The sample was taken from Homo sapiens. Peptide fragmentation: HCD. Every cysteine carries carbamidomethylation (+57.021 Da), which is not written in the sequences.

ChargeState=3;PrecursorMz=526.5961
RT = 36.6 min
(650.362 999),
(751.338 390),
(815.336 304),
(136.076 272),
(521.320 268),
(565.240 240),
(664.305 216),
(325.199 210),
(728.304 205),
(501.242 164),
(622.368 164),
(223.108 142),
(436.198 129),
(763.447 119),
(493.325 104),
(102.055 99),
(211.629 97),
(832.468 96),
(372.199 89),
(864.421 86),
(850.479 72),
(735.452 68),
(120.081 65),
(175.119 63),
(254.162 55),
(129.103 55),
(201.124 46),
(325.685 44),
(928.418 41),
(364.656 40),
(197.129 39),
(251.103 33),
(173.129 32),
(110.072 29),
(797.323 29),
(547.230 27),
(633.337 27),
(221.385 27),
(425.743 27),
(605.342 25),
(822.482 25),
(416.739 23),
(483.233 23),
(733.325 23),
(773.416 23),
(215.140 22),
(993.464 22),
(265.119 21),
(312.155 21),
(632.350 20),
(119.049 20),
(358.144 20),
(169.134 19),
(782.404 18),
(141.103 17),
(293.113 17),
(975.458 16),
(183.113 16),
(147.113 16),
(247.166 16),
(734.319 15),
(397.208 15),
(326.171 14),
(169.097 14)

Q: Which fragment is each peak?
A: y1 = 175.12, y3 = 436.20, y4 = 565.24, y5 = 728.30, y5²⁺ = 364.66, y6 = 815.34, y7 = 928.42, b2 = 254.16, b3 = 325.20, b4²⁺ = 211.63, b5 = 521.32, b6 = 650.36, b6²⁺ = 325.69, b7 = 763.45, b8 = 850.48, b8²⁺ = 425.74, y3-CH4SO = 372.20, y4-CH4SO = 501.24, y4-H2O = 547.23, y5-CH4SO = 664.31, y6-CH4SO = 751.34, y6-H2O = 797.32, y7-CH4SO = 864.42, y8-CH4SO = 993.46, b6-H2O = 632.35, b6-NH3 = 633.34, b8-H2O = 832.47, b8-H2O²⁺ = 416.74, a5 = 493.33, a6 = 622.37, a7 = 735.45, a8 = 822.48, int(PA-CO) = 141.10, int(PA) = 169.10, int(PV-CO) = 169.13, int(IS-CO) = 173.13, int(IS-H2O) = 183.11, int(PV) = 197.13, int(IS) = 201.12, int(SY-CO) = 223.11, int(SY) = 251.10, int(YE-CO) = 265.12, int(YE) = 293.11, int(PVE) = 326.17, int(APVE) = 397.21, imm(E) = 102.06, imm(Y) = 136.08

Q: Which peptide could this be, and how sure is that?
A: RPAPVEISYENM[+15.9949]R (99%)

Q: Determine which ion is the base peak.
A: The signal at m/z 650.362 is annotated b6: the first 6 residues (RPAPVE), charge 1+.

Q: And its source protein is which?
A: Protein tyrosine phosphatase type IVA 2 (PTP4A2, Q12974), residues 3 to 15.

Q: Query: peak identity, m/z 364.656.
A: m/z 364.656 represents y5²⁺, namely the last 5 residues (YENMR), charge 2+.